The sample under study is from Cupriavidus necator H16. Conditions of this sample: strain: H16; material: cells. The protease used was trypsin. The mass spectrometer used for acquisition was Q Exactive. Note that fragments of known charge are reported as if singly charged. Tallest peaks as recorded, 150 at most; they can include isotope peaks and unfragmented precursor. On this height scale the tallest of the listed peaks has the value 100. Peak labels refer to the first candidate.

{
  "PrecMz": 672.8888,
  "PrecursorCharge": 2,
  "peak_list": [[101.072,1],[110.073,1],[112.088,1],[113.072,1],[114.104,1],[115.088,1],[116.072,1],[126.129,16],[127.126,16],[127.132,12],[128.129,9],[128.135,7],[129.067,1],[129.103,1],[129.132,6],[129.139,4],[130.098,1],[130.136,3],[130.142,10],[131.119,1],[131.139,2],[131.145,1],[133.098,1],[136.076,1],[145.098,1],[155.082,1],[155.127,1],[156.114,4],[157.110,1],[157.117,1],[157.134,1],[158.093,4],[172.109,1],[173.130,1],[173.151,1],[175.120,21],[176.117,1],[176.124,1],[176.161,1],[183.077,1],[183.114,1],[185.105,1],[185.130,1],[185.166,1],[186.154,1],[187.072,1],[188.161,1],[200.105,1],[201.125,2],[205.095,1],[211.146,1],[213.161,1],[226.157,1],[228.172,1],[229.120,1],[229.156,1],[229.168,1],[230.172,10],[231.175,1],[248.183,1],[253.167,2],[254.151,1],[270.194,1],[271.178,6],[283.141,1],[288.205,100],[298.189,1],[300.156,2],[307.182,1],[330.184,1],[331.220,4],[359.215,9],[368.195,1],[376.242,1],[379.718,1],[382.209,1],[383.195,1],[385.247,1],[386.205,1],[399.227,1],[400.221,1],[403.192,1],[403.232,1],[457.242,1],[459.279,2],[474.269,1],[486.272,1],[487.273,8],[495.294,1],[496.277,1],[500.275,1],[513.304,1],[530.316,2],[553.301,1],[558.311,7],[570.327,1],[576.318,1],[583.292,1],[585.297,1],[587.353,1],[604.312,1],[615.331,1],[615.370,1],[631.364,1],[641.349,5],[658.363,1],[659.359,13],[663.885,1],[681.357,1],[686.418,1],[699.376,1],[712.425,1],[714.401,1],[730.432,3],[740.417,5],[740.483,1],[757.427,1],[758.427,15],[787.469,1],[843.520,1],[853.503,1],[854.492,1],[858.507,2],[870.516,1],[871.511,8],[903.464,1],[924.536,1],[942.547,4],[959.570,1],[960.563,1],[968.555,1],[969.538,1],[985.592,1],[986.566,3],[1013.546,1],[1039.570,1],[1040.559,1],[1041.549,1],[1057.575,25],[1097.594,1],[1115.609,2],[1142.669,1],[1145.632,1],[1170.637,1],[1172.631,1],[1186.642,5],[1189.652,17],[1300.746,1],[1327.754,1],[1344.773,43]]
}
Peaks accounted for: y1+ 175.120, y2+ 288.205, y3+ 403.232, y4+ 474.269, y5+ 587.353, y6+ 686.418, y7+ 787.469, y8+ 858.507, y9+ 986.566, b1+ 359.215, b2+ 487.273, b3+ 558.311, b4+ 659.359, b5+ 758.427, b6+ 871.511, b7+ 942.547, b8+ 1057.575, y1-H2O+ 157.110, y1-NH3+ 158.093, y2-H2O+ 270.194, y2-NH3+ 271.178, y3-NH3+ 386.205, y4-NH3+ 457.242, y5-NH3+ 570.327, y9-H2O+ 968.555, y9-NH3+ 969.538, b4-H2O+ 641.349, b5-H2O+ 740.417, b6-H2O+ 853.503, b6-NH3+ 854.492, b7-H2O+ 924.536, b8-H2O+ 1039.570, b8-NH3+ 1040.559, a1+ 331.220, a2+ 459.279, a3+ 530.316, a4+ 631.364, a5+ 730.432, a6+ 843.520, prec-H2O++ 663.885, prec+ 1344.773, internal IA-CO 157.134, internal QA-CO 172.109, internal TV-CO 173.130, internal TV-H2O 183.114, internal IA 185.130, internal VI-CO 185.166, internal AD 187.072, internal QA 200.105, internal TV 201.125, internal VI 213.161, internal DI 229.120, internal IAD 300.156, internal ATVI 385.247, internal VIAD 399.227, internal QATV 400.221, imm Q 101.072, imm R-NH3 112.088, intact tag 230.172, reporter ion 126.129, reporter ion 127.126, reporter ion 127.132, reporter ion 128.129, reporter ion 128.135, reporter ion 129.132, reporter ion 129.139, reporter ion 130.136, reporter ion 130.142, reporter ion 131.139, reporter ion 131.145, y1+ 13C 176.124, intact tag 13C 231.175
Ranking:
* (+229.16)-EQATVIADIR (very strong)
Modified residues: a TMT 6/10/11-plex tag on the N-terminus
Monoisotopic mass: 1343.7612 Da
Share of listed intensity explained: 88%
Bond coverage: 9 of 9
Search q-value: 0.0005
Source protein: H-NS histone family protein (H16_B0227, Q0K4P6)
Precursor neutral mass: 1343.763 Da